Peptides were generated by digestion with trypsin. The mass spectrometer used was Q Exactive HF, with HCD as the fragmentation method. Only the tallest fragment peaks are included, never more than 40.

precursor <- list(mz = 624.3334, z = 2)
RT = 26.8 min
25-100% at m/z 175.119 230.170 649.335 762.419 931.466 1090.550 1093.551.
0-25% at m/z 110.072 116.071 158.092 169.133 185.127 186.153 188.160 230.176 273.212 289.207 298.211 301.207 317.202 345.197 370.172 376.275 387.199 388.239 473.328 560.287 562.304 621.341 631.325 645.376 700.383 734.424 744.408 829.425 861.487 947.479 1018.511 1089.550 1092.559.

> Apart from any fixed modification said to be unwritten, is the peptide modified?
Modified: yes (a TMT 6/10/11-plex tag on the N-terminus).

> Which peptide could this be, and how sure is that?
[+229.1629]-SPGTQEMLR, probability 98%

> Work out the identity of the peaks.
y(1) at 175.119 | y(8) at 931.466 | b(1) at 317.202 | b(5) at 700.383 | b(6) at 829.425 | y(1)-NH3 at 158.092 | a(1) at 289.207 | cleaved tag at 230.170
Probably mixed in: [+229.1629]-ASSSSLVPDR, charge 2, m/z 624.34; its peaks: y(3) at 387.199 | b(2) at 388.239 | b(4) at 562.304 | b(5) at 649.335 | b(6) at 762.419 | b(7) at 861.487 | y(9) at 947.479